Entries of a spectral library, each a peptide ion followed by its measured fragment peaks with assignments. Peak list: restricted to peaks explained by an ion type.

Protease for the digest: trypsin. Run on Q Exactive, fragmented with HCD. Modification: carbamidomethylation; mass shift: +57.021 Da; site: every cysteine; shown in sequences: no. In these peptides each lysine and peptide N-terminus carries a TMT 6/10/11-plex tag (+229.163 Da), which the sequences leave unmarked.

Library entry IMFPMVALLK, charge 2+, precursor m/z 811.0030
104.0532 59 imm. M
120.0808 266 imm. F
230.1698 999 tag ion
315.2590 236 a1+
328.1679 46 int PMV
343.2539 449 b1+
376.2753 524 y1+
399.2062 53 int PMVA
446.2983 32 a2+
474.2944 349 b2+
489.3595 142 y2+
512.2903 26 int PMVAL
593.3684 92 a3+
602.4434 91 y3+
621.3631 235 b3+
673.4814 104 y4+
772.5496 39 y5+
849.4550 50 b5+
1000.6408 195 y7+
1019.5656 49 b7+
1132.6415 29 b8+
1147.7057 52 y8+
1278.7537 58 y9+
Assignment confidence: 0.99

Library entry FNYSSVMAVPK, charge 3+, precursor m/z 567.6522
104.0531 240 imm. M
120.0808 21 imm. F
136.0756 153 imm. Y
175.0898 26 int MA-CO
203.0849 39 int MA
230.1698 195 tag ion
231.1155 21 int VM
237.1674 138 y2++
376.2752 224 y1+
377.2390 27 b1+
473.3282 999 y2+
491.2812 150 b2+
572.3956 44 y3+
626.3508 40 a3+
643.4333 31 y4+
654.3437 54 b3+
723.3652 27 b4-H2O+
741.3782 64 b4+
774.4705 22 y5+
800.4139 30 a5+
810.3981 209 b5-H2O+
828.4083 230 b5+
899.4828 43 a6+
909.4656 50 b6-H2O+
927.4757 243 b6+
1058.5167 65 b7+
1129.5497 48 b8+
Assignment confidence: 0.99

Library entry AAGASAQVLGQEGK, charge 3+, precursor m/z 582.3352
101.0712 126 imm. Q
200.1029 52 int AGA
230.1699 999 tag ion
273.2120 61 a1+
299.1711 18 int AQV
301.2071 29 b1+
336.6974 24 y4-H2O++
372.2437 28 b2+
376.2755 133 y1+
429.2657 41 b3+
433.2969 284 y2+
472.3069 18 a4+
500.3026 86 b4+
544.3289 30 y3-H2O+
559.3373 21 a5+
562.3397 144 y3+
569.3244 129 b5-H2O+
587.3348 176 b5+
630.3774 24 a6+
640.3613 27 b6-H2O+
658.3722 133 b6+
673.3723 25 y4-NH3+
690.3989 47 y4+
730.3939 29 y5-NH3+
747.4195 188 y5+
758.4375 43 a7+
786.4306 309 b7+
860.5035 56 y6+
885.4988 66 b8+
Assignment confidence: 0.99

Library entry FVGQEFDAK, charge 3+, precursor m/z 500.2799
101.0712 54 imm. Q
102.0552 115 imm. E
120.0808 999 imm. F
230.1698 578 tag ion
349.2430 45 a1+
376.2752 311 y1+
377.2383 167 b1+
430.2848 16 y2-NH3+
447.3124 255 y2+
476.3069 137 b2+
533.3278 153 b3+
544.3286 27 y3-H2O+
562.3392 203 y3+
633.3912 68 a4+
661.3896 137 b4+
709.4088 35 y4+
762.4332 39 a5+
773.4050 14 b5-NH3+
790.4294 107 b5+
Assignment confidence: 0.99

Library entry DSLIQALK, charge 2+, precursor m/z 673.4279
101.0716 170 imm. Q
230.1706 999 tag ion
317.2030 24 a1+
345.1982 228 b1+
376.2766 621 y1+
404.2358 162 a2+
432.2297 135 b2+
489.3614 167 y2+
517.3177 113 a3+
545.3149 292 b3+
560.3984 131 y3+
658.3995 164 b4+
664.9173 22 precursor-NH3++
688.4572 164 y4+
786.4575 145 b5+
801.5406 69 y5+
857.4948 116 b6+
970.5775 62 b7+
1001.6580 68 y7+
Assignment confidence: 0.99

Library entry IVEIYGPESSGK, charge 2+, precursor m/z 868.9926
136.0758 85 imm. Y
155.0819 14 int GP
201.1234 13 int VE-CO
227.1022 13 int PE
229.1179 15 int VE
230.1699 999 tag ion
284.1245 12 int GPE
315.2589 217 a1+
343.2541 354 b1+
376.2753 219 y1+
414.3288 16 a2+
433.2965 84 y2+
442.3223 153 b2+
520.3282 84 y3+
543.3712 50 a3+
571.3652 398 b3+
607.3616 108 y4+
656.4554 52 a4+
684.4491 227 b4+
819.5129 17 a5+
833.4556 140 y6+
847.5106 129 b5+
859.9880 16 precursor-H2O++
890.4761 222 y7+
904.5330 59 b6+
1053.5403 195 y8+
1166.6216 46 y9+
1167.6272 50 y9+ 13C
1295.6639 42 y10+
1394.7358 87 y11+
Assignment confidence: 0.99